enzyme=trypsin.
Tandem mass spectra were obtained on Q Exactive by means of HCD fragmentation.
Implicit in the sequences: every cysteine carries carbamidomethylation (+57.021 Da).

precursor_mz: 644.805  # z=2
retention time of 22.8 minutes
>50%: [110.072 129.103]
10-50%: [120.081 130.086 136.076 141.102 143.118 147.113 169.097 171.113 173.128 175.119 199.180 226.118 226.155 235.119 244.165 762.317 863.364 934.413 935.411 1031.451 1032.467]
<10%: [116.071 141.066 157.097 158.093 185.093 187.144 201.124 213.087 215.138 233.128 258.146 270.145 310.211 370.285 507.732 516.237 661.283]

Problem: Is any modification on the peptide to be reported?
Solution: The answer is no.

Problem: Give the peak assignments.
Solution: 136.076 imm Y | 143.118 a2 | 158.093 y1-NH3 | 171.113 b2 | 175.119 y1 | 258.146 b3 | 270.145 int(PAT) | 516.237 y8²⁺ | 661.283 y4 | 762.317 y5 | 863.364 y6 | 934.413 y7 | 935.411 y7 M+1 | 1031.451 y8

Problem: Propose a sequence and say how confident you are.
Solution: GLSPATTYYCR
Probability correct: 99%

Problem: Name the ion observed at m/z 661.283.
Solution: The annotation at m/z 661.283 is y4, which stands for the last 4 residues (YYCR), charge 1+.